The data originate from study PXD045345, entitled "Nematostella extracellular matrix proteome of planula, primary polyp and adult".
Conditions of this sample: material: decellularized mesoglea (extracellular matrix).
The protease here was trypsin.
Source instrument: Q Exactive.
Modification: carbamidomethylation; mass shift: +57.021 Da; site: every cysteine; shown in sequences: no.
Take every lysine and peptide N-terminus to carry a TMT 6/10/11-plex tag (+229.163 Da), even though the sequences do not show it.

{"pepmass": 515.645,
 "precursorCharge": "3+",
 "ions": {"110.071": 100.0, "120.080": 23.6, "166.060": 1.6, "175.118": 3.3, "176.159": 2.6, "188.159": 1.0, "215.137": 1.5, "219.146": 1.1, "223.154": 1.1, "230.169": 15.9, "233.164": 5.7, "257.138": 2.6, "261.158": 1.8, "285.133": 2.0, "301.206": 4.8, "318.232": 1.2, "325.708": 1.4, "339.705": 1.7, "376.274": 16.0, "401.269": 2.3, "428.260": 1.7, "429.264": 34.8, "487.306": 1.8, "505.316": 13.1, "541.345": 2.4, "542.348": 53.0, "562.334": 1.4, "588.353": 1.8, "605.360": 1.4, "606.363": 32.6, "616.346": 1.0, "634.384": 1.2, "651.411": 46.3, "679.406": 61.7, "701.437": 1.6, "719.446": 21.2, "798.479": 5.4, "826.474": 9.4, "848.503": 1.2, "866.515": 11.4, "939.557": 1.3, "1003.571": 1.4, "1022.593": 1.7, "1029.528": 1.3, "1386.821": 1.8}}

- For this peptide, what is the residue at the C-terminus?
  K, that is, lysine.

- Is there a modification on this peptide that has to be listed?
  None to report.

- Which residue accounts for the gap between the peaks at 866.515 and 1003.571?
  The interval measures 137.056 and matches histidine (H), residue mass 137.059.

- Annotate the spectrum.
    376.27 y1
  505.32 y2
  606.36 y3
  719.45 y4
  866.52 y5
  1003.57 y6
  301.21 b1
  429.26 b2
  542.35 b3
  679.41 b4
  826.47 b5
  939.56 b6
  487.31 y2-H2O
  588.35 y3-H2O
  701.44 y4-H2O
  848.50 y5-H2O
  1022.59 b7-H2O
  401.27 a2
  651.41 a4
  798.48 a5
  215.14 int. LT
  233.16 int. FL-CO
  257.14 int. HF-CO
  261.16 int. FL
  285.13 int. HF
  110.07 imm H
  120.08 imm F
  230.17 whole tag

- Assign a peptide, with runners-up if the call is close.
  AQIHFLTEK, 99%

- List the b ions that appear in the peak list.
  b1, b2, b3, b4, b5 and b6.